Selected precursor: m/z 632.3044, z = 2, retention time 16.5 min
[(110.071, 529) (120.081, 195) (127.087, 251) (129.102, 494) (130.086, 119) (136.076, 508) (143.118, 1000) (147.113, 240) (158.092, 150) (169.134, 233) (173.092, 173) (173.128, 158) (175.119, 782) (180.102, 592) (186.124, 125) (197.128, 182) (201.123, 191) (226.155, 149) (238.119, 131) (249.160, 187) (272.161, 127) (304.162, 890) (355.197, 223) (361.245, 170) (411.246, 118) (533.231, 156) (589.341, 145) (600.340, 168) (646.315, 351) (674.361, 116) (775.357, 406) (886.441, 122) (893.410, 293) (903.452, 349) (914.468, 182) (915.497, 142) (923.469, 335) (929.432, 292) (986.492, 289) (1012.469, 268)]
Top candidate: SSPVFQENEAR [0.90]
PTMs: none | Formula: C53H82N16O20 | Theoretical neutral mass: 1262.5891 Da | Organism: Scylla paramamosain
Fragment assignments: 175.119 y1; 775.357 b7; 646.315 b6; 893.410 y7; 120.081 imm(F); 158.092 y1-17

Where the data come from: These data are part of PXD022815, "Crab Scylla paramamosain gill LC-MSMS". The sample was taken from Scylla paramamosain. Cleaved with trypsin. Acquisition: HCD on Orbitrap Fusion Lumos.